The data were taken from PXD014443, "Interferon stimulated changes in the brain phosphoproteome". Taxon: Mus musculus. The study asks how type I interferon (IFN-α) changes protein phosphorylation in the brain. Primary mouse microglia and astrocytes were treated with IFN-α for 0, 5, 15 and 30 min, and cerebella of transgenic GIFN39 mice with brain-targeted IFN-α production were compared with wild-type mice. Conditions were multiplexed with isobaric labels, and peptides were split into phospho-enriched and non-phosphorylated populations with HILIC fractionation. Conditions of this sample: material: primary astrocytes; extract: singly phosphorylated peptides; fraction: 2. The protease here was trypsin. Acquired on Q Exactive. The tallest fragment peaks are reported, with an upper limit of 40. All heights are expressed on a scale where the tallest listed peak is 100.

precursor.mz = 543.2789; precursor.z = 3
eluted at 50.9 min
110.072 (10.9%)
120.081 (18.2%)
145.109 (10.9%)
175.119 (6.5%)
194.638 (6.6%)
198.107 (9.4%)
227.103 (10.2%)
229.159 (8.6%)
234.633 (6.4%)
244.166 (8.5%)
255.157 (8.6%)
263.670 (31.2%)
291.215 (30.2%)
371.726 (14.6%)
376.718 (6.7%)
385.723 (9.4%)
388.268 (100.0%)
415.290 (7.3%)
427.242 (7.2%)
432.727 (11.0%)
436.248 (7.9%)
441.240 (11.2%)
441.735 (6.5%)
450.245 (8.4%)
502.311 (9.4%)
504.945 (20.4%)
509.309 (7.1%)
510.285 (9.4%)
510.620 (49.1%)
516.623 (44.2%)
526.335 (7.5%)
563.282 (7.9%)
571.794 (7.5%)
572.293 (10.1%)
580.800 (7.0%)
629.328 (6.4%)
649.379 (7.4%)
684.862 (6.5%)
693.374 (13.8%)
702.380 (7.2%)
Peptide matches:
- (itraq4)-RRS(ph)PEEFNPK(itraq4) 99%
Mods: an iTRAQ 4-plex tag on the N-terminus, phosphorylation on S3 and an iTRAQ 4-plex tag on K10; Theoretical neutral mass: 1626.8123 Da; Error: +1.6 ppm; Matched intensity: 56%; Cleavages seen: 5 of 9; From protein: TBC1 domain family member 9 (Tbc1d9, Q3UYK3); Species: Mus musculus; Precursor neutral mass: 1626.815 Da
Fragment assignments:
ion	m/z
imm(F)	120.08
whole tag	145.11
y_2++	194.64
int. PE	227.10
b_2++	229.16
b_3-H3PO4++	263.67
y_1	291.22
b_5-H3PO4++	376.72
y_2	388.27
b_6-H3PO4++	441.24
y_3	502.31
prec-H3PO4+++	510.62
b_3-H3PO4	526.34
b_8-H3PO4++	571.79
b_8-H3PO4++ M+1	572.29
y_4	649.38